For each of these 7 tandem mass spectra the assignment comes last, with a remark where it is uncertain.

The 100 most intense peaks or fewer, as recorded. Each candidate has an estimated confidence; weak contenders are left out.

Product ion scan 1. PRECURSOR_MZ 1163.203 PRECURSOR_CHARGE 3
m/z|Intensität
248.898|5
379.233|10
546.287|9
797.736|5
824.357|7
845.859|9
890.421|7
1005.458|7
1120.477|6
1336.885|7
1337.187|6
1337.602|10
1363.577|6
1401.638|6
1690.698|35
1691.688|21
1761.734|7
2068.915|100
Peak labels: 379.233 = int(PPLA), 546.287 = y4, 845.859 = y15++, 890.421 = y8, 1005.458 = y9, 1120.477 = y10, 1363.577 = y12, 1401.638 = b12-NH3, 1690.698 = y15, 1691.688 = y15 iso1, 1761.734 = y16, 2068.915 = y19
Peptide candidates:
1) TVPTESFFNFFTPPLAPTEDQDDAASDIEER with an M+1 precursor (prob. 80%)
2) TVPTESFFN[+0.9840]FFTPPLAPTEDQDDAASDIEER (prob. 10%)

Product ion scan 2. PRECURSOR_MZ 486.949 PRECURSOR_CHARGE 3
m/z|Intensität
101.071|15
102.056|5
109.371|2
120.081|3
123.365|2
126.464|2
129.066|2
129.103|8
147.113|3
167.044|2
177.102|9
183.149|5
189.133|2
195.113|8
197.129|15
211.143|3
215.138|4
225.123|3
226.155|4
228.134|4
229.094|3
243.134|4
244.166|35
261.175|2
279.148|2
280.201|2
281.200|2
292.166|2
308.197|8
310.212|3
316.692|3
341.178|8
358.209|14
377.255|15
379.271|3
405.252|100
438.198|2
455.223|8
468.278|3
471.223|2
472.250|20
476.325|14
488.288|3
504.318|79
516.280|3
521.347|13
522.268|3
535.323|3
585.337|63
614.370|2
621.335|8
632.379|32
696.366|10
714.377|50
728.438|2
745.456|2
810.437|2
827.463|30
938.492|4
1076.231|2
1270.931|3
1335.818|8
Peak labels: 101.071 = imm(Q), 102.056 = imm(E), 129.103 = y1-H2O, 147.113 = y1, 177.102 = b2-H2O, 183.149 = int(PI-CO), 195.113 = b2, 211.143 = int(PI), 215.138 = int(LE-CO), 225.123 = int(LE-H2O), 226.155 = y2-H2O, 228.134 = int(VQ), 229.094 = int(NN), 243.134 = int(LE), 244.166 = y2, 292.166 = b3, 308.197 = int(PPI), 310.212 = int(PIV), 341.178 = y3-NH3, 358.209 = y3, 377.255 = a4, 405.252 = b4, 455.223 = y4-NH3, 471.223 = int(EINN), 472.250 = y4, 476.325 = a5, 504.318 = b5, 535.323 = int(PPIVQ), 585.337 = y5, 614.370 = b6-H2O, 632.379 = b6, 696.366 = y6-H2O, 714.377 = y6, 728.438 = b7-NH3, 745.456 = b7, 810.437 = y7-NH3, 827.463 = y7, 938.492 = y8-NH3
Peptide candidates:
1) PPPIVQLEINNPK (prob. 99%)

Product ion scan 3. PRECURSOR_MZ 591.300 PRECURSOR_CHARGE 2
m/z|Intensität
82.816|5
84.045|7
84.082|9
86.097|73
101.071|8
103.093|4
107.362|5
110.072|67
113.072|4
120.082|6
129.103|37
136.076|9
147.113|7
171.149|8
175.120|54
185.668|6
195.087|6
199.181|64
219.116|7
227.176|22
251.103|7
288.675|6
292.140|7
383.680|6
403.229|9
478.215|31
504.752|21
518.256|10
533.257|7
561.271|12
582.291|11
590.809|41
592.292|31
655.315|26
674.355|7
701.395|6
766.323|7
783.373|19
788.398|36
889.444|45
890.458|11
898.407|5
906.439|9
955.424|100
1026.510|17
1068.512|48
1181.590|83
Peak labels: 84.045 = imm(Q-NH3), 86.097 = imm(L/I), 101.071 = imm(Q), 110.072 = imm(H), 175.120 = y1, 199.181 = a2, 227.176 = b2, 383.680 = y6-NH3++, 403.229 = y3, 478.215 = y8++, 518.256 = y4, 582.291 = p-H2O++, 655.315 = y5, 783.373 = y6, 898.407 = y7, 955.424 = y8, 1068.512 = y9, 1181.590 = p
Peptide candidates:
1) ILGDQHDIDR (prob. 99%)

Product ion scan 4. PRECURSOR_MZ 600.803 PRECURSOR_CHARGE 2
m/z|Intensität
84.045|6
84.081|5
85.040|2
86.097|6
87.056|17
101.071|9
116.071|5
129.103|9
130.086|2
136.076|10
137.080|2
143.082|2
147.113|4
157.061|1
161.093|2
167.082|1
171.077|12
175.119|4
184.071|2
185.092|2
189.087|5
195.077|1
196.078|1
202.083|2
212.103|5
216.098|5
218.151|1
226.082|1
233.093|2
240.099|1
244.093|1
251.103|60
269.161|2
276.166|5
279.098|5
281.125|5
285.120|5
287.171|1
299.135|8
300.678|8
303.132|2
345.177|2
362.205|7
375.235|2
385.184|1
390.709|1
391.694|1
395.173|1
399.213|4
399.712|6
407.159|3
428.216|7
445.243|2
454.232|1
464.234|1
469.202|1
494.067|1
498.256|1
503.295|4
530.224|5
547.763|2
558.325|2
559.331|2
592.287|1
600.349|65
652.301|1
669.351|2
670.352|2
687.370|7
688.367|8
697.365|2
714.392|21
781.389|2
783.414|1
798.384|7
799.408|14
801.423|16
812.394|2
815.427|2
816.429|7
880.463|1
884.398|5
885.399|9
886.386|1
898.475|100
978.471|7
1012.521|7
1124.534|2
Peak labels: 87.056 = imm(N), 161.093 = a2, 171.077 = b2-H2O, 175.119 = y1, 189.087 = b2, 276.166 = y2, 281.125 = int(NPS-H2O), 285.120 = b3-H2O, 299.135 = int(NPS), 300.678 = y6++, 303.132 = b3, 375.235 = y3, 469.202 = b5-H2O, 503.295 = y5, 592.287 = p-NH3++, 697.365 = y7-NH3, 714.392 = y7, 783.414 = y8-H2O, 801.423 = y8, 880.463 = y9-H2O, 898.475 = y9, 1012.521 = y10
Peptide candidates:
1) STNPSNPGAVTR (prob. 99%)

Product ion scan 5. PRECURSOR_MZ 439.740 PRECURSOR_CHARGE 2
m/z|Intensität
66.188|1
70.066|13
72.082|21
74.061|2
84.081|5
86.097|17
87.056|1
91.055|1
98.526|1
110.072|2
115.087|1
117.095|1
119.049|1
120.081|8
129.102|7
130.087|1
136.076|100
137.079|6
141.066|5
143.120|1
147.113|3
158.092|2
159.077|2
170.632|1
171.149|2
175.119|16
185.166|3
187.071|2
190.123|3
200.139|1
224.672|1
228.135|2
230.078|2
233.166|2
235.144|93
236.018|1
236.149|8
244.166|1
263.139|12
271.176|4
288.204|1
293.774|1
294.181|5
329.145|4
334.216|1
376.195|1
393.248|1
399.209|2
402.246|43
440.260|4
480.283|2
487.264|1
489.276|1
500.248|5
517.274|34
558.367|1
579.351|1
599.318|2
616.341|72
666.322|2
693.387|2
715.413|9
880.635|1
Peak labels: 72.082 = imm(V), 86.097 = imm(L/I), 87.056 = imm(N), 136.076 = imm(Y), 137.079 = imm(Y) iso1, 158.092 = y1-NH3, 175.119 = y1, 200.139 = int(NL-CO), 228.135 = int(NL), 230.078 = int(N[+0.9840]N), 235.144 = a2, 236.149 = a2 iso1, 263.139 = b2, 271.176 = y2-NH3, 288.204 = y2, 329.145 = int(VN[+0.9840]N), 334.216 = a3, 402.246 = y3, 500.248 = y4-NH3, 517.274 = y4, 599.318 = y5-NH3, 616.341 = y5, 715.413 = y6
Peptide candidates:
1) YVVN[+0.9840]NLR (prob. 98%)

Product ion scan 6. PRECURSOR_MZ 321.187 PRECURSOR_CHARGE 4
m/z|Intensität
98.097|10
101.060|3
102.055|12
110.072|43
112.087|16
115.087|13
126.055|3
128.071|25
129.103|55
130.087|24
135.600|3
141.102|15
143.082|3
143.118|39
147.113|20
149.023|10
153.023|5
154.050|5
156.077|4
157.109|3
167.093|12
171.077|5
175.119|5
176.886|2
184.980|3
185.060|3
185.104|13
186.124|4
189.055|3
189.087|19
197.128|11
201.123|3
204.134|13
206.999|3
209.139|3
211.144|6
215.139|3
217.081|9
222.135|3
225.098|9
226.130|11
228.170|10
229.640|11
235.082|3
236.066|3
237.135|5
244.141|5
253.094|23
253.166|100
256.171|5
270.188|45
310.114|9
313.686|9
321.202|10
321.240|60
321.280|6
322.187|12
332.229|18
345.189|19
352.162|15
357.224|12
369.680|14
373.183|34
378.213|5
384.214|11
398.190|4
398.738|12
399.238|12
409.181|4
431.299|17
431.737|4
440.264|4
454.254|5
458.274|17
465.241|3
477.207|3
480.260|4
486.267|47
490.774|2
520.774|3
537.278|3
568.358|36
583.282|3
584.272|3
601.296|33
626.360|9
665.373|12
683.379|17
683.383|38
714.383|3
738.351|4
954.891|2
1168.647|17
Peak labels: 102.055 = imm(E), 110.072 = imm(H), 112.087 = imm(R-NH3), 129.103 = y1-H2O, 130.087 = y1-NH3, 135.600 = b2++, 147.113 = y1, 189.087 = int(SE-CO), 209.139 = int(HV-CO), 217.081 = int(SE), 225.098 = int(DH-CO), 226.130 = int(RS-H2O), 237.135 = int(HV), 244.141 = int(RS), 253.094 = int(DH), 253.166 = b2-NH3, 270.188 = b2, 332.229 = y2, 352.162 = int(DHV), 357.224 = b3, 373.183 = int(RSE), 398.738 = y6++, 399.238 = y6++ iso1, 431.299 = y3, 454.254 = y7-H2O++, 458.274 = a4, 486.267 = b4, 537.278 = int(DHVK[+57.0215]), 568.358 = y4, 665.373 = y5-H2O, 683.383 = y5, 714.383 = b6, 1168.647 = y9
Peptide candidates:
1) LRSEIDHVK[+57.0215]K (prob. 75%)
2) none of these (prob. 25%)

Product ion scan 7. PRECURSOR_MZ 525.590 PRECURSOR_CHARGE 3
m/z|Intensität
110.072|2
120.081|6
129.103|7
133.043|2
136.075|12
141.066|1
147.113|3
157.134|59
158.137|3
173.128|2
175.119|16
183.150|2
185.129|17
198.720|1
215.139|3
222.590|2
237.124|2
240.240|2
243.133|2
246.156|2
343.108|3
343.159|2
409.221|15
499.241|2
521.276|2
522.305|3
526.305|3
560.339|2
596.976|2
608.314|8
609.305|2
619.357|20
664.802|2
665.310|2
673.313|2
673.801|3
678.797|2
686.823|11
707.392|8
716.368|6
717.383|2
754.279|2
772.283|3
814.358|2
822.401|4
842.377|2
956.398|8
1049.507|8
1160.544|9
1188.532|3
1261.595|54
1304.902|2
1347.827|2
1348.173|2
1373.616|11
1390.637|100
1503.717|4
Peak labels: -
Peptide candidates: not identified

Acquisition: The sample was prepared from Verticillium dahliae JR2. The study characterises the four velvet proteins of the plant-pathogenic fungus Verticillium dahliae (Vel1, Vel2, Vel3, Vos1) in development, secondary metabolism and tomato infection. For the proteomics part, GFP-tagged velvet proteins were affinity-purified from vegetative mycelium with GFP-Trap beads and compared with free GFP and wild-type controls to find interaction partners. The peptides come from proteins digested with trypsin. Analysis was carried out on Q Exactive HF. These are deconvoluted peaks, so an ion of higher charge, the precursor included, can appear at its 1+ m/z.